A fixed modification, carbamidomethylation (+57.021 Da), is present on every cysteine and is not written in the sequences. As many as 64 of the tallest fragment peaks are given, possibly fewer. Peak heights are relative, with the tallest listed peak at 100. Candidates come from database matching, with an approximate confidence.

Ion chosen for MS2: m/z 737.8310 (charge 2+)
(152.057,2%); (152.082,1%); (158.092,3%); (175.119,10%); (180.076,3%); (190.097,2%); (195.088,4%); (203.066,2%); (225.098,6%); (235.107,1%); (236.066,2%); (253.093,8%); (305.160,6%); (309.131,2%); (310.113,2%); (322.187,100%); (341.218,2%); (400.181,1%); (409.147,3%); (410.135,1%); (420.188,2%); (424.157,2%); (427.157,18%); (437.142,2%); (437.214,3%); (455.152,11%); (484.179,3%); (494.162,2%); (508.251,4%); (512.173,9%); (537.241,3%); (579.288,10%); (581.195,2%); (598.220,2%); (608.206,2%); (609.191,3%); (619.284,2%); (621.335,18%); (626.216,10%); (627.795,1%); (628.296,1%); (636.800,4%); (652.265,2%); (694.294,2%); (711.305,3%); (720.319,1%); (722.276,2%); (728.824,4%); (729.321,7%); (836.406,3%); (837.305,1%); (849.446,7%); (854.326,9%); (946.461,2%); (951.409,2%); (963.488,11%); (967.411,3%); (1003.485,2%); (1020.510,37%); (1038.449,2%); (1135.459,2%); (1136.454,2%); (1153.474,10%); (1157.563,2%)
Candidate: SDDHGNIDLADFR
ID confidence: 99%
Precursor error: -0.7 ppm
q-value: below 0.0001
Species: Ruegeria pomeroyi
Precursor neutral mass: 1473.647 Da
Order taken from the database: S1-D2, I7-D8
Fragment annotation: 175.119 -> y1, 322.187 -> y2, 437.214 -> y3, 508.251 -> y4, 621.335 -> y5, 849.446 -> y7, 963.488 -> y8, 1020.510 -> y9, 1157.563 -> y10, 579.288 -> y10++, 636.800 -> y11++, 203.066 -> b2, 455.152 -> b4, 512.173 -> b5, 626.216 -> b6, 854.326 -> b8, 967.411 -> b9, 1038.449 -> b10, 1153.474 -> b11, 158.092 -> y1-NH3, 305.160 -> y2-NH3, 420.188 -> y3-NH3, 946.461 -> y8-NH3, 1003.485 -> y9-NH3, 627.795 -> y11-H2O++, 437.142 -> b4-H2O, 494.162 -> b5-H2O, 608.206 -> b6-H2O, 609.191 -> b6-NH3, 722.276 -> b7-NH3, 837.305 -> b8-NH3, 1135.459 -> b11-H2O, 1136.454 -> b11-NH3, 427.157 -> a4, 484.179 -> a5, 598.220 -> a6, 728.824 -> prec-H2O++, 729.321 -> prec-NH3++, 195.088 -> int. HG, 225.098 -> int. DH-CO, 253.093 -> int. DH, 309.131 -> int. HGN, 310.113 -> int. DHG, 400.181 -> int. GNID, 424.157 -> int. DHGN, 628.296 -> y11-H2O++ isotope

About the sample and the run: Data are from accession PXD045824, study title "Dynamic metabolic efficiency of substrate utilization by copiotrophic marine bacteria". Species listed for the study: Alteromonas macleodii and Ruegeria pomeroyi DSS-3. Conditions of this sample: strain: DSS-3; material: cells; medium: glucose + acetate. The digesting enzyme was trypsin. The mass spectrometer used for acquisition was Orbitrap Fusion.